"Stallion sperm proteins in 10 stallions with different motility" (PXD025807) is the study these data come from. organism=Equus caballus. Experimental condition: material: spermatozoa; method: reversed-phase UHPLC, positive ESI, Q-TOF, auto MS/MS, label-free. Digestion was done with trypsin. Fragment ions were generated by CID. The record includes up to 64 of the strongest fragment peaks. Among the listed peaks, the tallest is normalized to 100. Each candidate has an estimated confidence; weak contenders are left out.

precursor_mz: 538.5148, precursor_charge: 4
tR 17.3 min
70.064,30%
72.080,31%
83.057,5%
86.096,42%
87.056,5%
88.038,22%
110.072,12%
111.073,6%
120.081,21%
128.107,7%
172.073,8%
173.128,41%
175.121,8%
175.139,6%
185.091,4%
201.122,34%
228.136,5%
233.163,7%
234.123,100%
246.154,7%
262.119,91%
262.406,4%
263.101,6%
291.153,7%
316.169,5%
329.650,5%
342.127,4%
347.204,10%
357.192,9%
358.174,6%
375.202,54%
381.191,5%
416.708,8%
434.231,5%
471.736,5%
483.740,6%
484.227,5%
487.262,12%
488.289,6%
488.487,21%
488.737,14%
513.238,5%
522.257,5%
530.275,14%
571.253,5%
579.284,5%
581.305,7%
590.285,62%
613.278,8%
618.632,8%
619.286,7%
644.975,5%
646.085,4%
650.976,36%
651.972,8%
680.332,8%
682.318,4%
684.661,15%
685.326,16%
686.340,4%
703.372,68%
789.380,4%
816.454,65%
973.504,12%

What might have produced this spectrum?
VTPDELHHYVQNHFTSAR 99%

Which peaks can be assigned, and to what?
y1 = 175.12, y2 = 246.15, y4 = 434.23, y5 = 581.31, y5 2+ = 291.15, y7 2+ = 416.71, y9 2+ = 530.28, y11 2+ = 680.33, y15 3+ = 618.63, y16 3+ = 650.98, y16 4+ = 488.49, y17 3+ = 684.66, b2 = 201.12, y8-H2O 2+ = 471.74, a2 = 173.13, internal PDE = 342.13, imm P = 70.06, imm V = 72.08, imm L/I = 86.10, imm N = 87.06, imm D = 88.04, imm H = 110.07, imm F = 120.08, y16 4+ isotope = 488.74
Probable second peptide in the scan: NFLINETAR (2+, m/z 539.29): b2 = 262.12, y3 = 347.20, b3 = 375.20, b4 = 488.29, y5 = 590.29, y6 = 703.37, y7 = 816.45